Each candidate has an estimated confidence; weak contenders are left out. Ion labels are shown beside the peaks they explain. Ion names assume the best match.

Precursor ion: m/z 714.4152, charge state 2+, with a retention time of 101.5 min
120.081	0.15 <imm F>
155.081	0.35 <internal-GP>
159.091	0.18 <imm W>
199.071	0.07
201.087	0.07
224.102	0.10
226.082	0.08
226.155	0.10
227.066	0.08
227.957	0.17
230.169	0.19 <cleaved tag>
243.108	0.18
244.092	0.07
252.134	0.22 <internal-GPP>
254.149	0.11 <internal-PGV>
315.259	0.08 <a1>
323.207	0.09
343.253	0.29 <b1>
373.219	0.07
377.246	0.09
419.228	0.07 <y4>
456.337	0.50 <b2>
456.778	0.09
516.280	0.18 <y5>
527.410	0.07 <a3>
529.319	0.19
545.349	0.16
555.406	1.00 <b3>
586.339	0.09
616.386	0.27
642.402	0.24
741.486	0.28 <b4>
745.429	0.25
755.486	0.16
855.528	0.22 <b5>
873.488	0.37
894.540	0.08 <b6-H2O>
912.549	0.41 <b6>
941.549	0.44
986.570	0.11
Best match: [TMT6plex]-LIVWNGPPGVF (high, 99%)
Calculated monoisotopic mass: 1426.8176 Da; Precursor mass error: -1.2 ppm; Share of listed intensity explained: 55%; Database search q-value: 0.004; Species: Drosophila melanogaster; Termini: one end was not made by the enzyme

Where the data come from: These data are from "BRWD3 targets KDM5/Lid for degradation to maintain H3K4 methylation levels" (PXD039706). Material from Drosophila melanogaster was analysed. Sample details: material: embryos; time: 18-24 h after egg laying; extract: anti-HA immunoprecipitation; mixed conditions: BRWD3-HA IP and Oregon-R control IP, 3 replicates each. Digest: trypsin. MS/MS on Orbitrap Fusion, fragmentation by HCD.